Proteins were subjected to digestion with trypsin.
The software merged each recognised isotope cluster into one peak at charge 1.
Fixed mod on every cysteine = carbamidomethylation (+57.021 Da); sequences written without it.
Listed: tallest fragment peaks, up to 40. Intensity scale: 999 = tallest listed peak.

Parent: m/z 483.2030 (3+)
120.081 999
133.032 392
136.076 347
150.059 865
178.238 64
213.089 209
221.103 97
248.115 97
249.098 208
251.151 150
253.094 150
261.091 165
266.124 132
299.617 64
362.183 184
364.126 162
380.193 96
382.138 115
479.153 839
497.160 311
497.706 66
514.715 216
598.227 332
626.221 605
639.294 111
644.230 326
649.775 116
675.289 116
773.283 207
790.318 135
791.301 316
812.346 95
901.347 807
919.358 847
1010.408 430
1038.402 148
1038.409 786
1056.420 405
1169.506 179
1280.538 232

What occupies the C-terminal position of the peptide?
M = methionine.

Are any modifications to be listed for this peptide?
No reportable modification.

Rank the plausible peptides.
EDHDFFQHLEM
Certainty: 0.99

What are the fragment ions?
{"y1+": 150.059, "b3+": 382.138, "b4+": 497.160, "b5+": 644.230, "b6+": 791.301, "b7+": 919.358, "b8+": 1056.420, "b9+": 1169.506, "b10++": 649.775, "y2-H2O+": 261.091, "y5-H2O+": 639.294, "b3-H2O+": 364.126, "b4-H2O+": 479.153, "b5-H2O+": 626.221, "b6-H2O+": 773.283, "b7-H2O+": 901.347, "b8-H2O+": 1038.409, "b10-H2O+": 1280.538, "int HL": 251.151, "int DH": 253.094, "int QH": 266.124, "int HLE-H2O": 362.183, "int HLE": 380.193, "immonium F": 120.081}

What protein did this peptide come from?
Splicing factor 3B subunit 3 (LOC118272436, A0A2H1W0W3, Spodoptera frugiperda), residues 1137 to 1147 (shared; other genes: 1).

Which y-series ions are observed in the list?
y1.